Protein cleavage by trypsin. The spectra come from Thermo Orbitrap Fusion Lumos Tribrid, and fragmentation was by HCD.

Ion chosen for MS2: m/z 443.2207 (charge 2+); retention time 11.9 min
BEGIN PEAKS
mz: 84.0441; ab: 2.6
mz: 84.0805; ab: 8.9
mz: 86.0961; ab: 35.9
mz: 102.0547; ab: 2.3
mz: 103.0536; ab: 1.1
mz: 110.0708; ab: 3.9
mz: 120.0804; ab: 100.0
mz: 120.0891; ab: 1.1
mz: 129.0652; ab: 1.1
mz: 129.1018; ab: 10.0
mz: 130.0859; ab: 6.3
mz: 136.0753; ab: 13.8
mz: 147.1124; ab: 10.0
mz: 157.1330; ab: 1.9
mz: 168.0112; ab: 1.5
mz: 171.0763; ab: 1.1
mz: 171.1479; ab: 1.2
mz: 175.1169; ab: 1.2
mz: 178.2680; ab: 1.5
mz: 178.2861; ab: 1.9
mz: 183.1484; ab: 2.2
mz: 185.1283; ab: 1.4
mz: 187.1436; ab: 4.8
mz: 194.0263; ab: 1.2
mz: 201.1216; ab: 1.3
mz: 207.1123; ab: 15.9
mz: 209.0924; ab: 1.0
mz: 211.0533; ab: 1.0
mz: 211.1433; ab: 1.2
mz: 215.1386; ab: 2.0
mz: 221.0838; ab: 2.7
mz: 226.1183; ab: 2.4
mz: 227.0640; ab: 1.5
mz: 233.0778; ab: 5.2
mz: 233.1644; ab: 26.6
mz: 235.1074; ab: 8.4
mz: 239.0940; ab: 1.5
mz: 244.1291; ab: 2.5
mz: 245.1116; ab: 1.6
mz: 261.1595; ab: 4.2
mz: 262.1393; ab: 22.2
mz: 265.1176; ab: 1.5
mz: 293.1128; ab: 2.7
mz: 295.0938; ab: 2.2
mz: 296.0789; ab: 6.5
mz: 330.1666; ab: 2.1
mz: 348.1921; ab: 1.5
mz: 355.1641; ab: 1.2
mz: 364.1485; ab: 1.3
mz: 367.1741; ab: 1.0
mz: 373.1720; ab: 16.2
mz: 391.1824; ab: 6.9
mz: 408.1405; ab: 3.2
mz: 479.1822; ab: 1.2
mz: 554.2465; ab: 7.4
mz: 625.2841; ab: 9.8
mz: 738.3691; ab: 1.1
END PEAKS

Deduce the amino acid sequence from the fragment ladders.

From precursor m/z 443.2207 and charge 2+, the neutral mass comes to 884.427 Da.

y series | from C-terminus | start H2O + H+ (19.018):
y1 147.1124: +128.0946 = K
y2 262.1393: +115.0269 = D
y3 391.1824: +129.0431 = E
y4 554.2465: +163.0641 = Y
y5 625.2841: +71.0376 = A
y6 738.3691: +113.0850 = L/I
How far from the last y ion to MH+? 147.07 = F

The peptide FLAYEDK is the match, with a theoretical mass of 884.428 Da. Caveat: nothing in these steps tells L from I.

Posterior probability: 99%
Annotated peaks:
- 147.1124: y1
- 262.1393: y2
- 391.1824: y3
- 554.2465: y4
- 625.2841: y5
- 738.3691: y6
- 261.1595: b2
- 129.1018: y1-H2O
- 130.0859: y1-NH3
- 244.1291: y2-H2O
- 245.1116: y2-NH3
- 373.1720: y3-H2O
- 233.1644: a2
- 157.1330: int. LA-CO
- 185.1283: int. LA
- 207.1123: int. AY-CO
- 235.1074: int. AY
- 265.1176: int. YE-CO
- 293.1128: int. YE
- 348.1921: int. LAY
- 364.1485: int. AYE
- 408.1405: int. YED
- 84.0441: Imm-E-H2O
- 84.0805: Imm-K-NH3
- 86.0961: Imm-L/I
- 102.0547: Imm-E
- 120.0804: Imm-F
- 136.0753: Imm-Y